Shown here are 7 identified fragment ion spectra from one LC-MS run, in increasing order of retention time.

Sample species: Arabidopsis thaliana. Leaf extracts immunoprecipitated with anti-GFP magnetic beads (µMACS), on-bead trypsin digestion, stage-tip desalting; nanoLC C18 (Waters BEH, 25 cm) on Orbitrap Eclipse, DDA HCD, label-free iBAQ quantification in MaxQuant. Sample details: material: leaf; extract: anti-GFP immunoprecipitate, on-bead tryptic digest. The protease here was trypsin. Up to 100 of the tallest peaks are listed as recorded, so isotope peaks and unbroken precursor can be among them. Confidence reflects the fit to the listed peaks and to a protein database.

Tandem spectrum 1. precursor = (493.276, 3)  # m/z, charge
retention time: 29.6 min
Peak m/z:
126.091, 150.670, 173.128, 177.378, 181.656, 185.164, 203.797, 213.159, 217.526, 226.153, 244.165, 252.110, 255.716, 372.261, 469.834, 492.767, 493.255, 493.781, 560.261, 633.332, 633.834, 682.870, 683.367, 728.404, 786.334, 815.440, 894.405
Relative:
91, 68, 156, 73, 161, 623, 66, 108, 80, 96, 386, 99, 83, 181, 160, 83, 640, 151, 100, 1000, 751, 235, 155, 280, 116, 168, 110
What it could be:
1) LVSGEQQQHVKPK: 0.90
Peak assignments: 185.164 a2; 213.159 b2; 226.153 y2-18; 244.165 y2; 372.261 y3; 633.332 y11^2; 633.834 y11^2 isotope; 682.870 y12^2; 683.367 y12^2 isotope

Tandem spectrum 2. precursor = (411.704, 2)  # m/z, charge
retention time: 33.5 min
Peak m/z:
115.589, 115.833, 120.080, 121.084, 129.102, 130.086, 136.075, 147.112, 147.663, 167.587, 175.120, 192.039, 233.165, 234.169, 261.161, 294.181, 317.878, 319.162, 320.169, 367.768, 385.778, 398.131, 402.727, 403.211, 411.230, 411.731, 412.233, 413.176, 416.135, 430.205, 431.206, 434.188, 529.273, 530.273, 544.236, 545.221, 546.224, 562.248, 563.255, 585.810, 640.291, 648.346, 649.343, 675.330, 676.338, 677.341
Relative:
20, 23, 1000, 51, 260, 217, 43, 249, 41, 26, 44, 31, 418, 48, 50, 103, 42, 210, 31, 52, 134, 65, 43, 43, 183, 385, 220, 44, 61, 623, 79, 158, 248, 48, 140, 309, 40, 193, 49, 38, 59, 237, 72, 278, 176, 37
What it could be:
1) FLQDGDK: 0.98
Peak assignments: 120.080 immonium F; 121.084 immonium F isotope; 129.102 y1-18; 130.086 y1-17; 147.112 y1; 233.165 a2; 234.169 a2 isotope; 261.161 b2; 319.162 y3; 434.188 y4; 544.236 b5-17; 545.221 y5-17; 546.224 y5-17 isotope; 562.248 y5; 563.255 y5 isotope; 675.330 y6; 676.338 y6 isotope; 677.341 y6 2nd isotope

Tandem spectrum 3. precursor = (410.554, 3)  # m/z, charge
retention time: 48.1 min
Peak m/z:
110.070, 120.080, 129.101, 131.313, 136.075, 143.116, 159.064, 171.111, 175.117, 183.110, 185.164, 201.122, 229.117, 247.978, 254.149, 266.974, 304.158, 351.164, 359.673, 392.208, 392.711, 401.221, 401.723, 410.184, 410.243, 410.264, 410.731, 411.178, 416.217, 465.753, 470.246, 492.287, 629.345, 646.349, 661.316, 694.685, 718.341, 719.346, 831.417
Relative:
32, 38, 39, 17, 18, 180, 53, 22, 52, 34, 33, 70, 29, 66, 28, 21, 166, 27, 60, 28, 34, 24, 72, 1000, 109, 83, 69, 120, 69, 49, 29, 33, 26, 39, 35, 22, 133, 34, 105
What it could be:
1) GLEVLGNKDER: 0.99
Peak assignments: 143.116 a2; 171.111 b2; 175.117 y1; 201.122 internal EV-28; 229.117 internal EV; 304.158 y2; 351.164 y6-17^2; 359.673 y6^2; 416.217 y7^2; 465.753 y8^2; 661.316 y5; 718.341 y6; 719.346 y6 isotope; 831.417 y7

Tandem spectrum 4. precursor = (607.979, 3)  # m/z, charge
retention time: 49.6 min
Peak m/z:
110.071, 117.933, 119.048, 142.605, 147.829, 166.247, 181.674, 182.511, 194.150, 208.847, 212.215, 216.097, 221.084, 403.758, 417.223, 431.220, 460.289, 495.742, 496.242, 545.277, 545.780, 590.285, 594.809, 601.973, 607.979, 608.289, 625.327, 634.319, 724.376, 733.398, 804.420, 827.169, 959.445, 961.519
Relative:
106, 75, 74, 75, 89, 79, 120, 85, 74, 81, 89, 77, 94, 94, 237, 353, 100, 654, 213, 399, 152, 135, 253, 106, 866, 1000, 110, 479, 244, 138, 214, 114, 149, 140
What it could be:
1) SQSRPPAHEVVPGEGFK: 0.90
Peak assignments: 110.071 immonium H; 216.097 b2; 431.220 b8^2; 495.742 b9^2; 496.242 b9^2 isotope; 545.277 b10^2; 545.780 b10^2 isotope; 594.809 b11^2; 601.973 p-18^3; 607.979 p^3; 634.319 y6; 724.376 b7; 733.398 y7

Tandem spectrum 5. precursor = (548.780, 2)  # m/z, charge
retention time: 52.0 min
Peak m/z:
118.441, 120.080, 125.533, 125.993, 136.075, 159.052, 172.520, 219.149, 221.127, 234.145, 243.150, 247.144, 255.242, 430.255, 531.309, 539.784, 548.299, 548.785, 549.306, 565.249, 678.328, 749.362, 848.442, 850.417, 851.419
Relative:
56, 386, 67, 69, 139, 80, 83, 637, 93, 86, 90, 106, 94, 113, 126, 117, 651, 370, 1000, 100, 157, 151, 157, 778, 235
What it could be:
1) FVTALDESSK: 0.99
Peak assignments: 120.080 immonium F; 219.149 a2; 234.145 y2; 247.144 b2; 539.784 p-18^2; 565.249 y5; 678.328 y6; 749.362 y7; 850.417 y8; 851.419 y8 isotope

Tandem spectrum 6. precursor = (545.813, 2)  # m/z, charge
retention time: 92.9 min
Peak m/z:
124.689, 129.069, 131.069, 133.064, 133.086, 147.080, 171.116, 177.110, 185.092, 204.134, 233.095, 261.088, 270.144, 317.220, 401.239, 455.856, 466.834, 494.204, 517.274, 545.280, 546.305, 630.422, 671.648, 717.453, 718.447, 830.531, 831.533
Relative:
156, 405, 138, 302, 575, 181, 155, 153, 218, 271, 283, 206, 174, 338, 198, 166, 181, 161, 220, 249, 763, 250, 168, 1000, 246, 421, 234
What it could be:
1) EMISSLLIGK: 0.99
Peak assignments: 204.134 y2; 233.095 a2; 261.088 b2; 317.220 y3; 401.239 internal ISSL; 630.422 y6; 717.453 y7; 830.531 y8; 831.533 y8 isotope

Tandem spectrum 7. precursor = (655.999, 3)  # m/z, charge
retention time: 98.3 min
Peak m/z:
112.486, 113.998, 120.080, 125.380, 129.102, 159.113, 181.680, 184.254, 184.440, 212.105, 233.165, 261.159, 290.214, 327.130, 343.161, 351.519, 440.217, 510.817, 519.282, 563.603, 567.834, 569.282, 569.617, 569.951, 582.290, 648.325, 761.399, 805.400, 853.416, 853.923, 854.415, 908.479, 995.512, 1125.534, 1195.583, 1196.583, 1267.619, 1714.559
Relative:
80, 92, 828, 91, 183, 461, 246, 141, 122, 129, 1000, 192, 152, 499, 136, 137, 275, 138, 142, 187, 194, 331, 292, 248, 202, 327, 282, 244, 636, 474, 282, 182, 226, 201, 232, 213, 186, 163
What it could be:
1) FLPNDLAAESFLEDEKK: 0.90
Peak assignments: 120.080 immonium F; 129.102 y1-18; 212.105 internal PN; 233.165 a2; 261.159 b2; 327.130 internal PND; 343.161 internal NDL; 440.217 internal LPND; 519.282 y4; 569.282 b5-18; 582.290 internal PNDLAA; 648.325 y5; 761.399 y6; 853.416 y15^2; 853.923 y15^2 isotope; 908.479 y7; 995.512 y8; 1195.583 y10; 1196.583 y10 isotope